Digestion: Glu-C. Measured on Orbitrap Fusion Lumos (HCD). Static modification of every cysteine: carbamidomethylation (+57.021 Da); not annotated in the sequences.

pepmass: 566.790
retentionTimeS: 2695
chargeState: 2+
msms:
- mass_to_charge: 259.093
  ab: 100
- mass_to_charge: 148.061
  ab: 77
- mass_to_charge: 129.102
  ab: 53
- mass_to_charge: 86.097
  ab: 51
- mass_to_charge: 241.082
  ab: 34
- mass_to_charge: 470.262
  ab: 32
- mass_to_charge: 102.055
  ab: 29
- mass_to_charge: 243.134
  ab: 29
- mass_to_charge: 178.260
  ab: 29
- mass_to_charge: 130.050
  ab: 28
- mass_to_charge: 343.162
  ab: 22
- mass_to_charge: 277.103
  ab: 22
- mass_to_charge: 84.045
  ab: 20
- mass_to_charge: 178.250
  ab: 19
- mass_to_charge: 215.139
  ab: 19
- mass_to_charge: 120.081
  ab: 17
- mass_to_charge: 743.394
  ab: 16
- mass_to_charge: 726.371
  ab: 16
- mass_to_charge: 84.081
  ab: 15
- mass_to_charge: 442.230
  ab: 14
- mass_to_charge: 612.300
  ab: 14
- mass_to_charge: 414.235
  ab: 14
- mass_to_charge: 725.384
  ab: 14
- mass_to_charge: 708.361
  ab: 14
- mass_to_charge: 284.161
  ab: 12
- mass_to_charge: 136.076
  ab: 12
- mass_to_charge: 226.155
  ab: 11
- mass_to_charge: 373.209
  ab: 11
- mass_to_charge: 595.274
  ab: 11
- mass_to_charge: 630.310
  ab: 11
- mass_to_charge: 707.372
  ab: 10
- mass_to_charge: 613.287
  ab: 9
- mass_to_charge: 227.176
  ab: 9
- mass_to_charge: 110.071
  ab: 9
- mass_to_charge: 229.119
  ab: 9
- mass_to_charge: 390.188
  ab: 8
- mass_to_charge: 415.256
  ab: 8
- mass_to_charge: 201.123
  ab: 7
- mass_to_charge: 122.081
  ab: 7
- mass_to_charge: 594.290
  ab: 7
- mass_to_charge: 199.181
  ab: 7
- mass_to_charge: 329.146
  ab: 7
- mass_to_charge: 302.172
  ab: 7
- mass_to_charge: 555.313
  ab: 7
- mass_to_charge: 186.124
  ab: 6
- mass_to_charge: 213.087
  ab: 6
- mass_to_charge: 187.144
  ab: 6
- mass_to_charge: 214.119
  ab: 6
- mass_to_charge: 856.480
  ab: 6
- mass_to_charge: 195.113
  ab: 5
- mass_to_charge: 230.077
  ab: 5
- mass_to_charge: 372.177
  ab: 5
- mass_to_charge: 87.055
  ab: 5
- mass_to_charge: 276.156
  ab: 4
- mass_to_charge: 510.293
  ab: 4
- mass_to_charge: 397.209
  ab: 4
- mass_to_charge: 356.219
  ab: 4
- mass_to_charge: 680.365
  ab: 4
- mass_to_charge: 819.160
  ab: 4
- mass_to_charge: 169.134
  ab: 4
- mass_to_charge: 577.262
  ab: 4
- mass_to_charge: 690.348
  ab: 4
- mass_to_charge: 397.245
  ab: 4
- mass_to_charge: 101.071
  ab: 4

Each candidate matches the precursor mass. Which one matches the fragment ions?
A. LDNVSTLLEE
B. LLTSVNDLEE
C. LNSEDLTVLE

A; LDNVSTLLEE. Matched b and y ions per candidate: 9 for A, 7 for B and 1 for C.

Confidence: 99%
What each peak is: 259.093 y2-H2O, 148.061 y1, 86.097 L/I immonium, 102.055 E immonium, 243.134 int. LE, 130.050 y1-H2O, 343.162 b3, 277.103 y2, 84.045 E-H2O immonium, 215.139 int. TL, 743.394 b7, 726.371 b7-NH3, 442.230 b4, 612.300 b6-H2O, 414.235 a4, 725.384 b7-H2O, 284.161 int. STL-H2O, 630.310 b6, 613.287 b6-NH3, 227.176 int. LL, 229.119 b2, 390.188 y3, 415.256 int. STLL, 201.123 a2, 199.181 int. LL-CO, 329.146 int. DNV, 302.172 int. STL, 186.124 int. NV-CO, 187.144 int. TL-CO, 214.119 int. NV, 856.480 b8, 230.077 int. DN, 372.177 y3-H2O, 87.055 N immonium, 356.219 int. LLE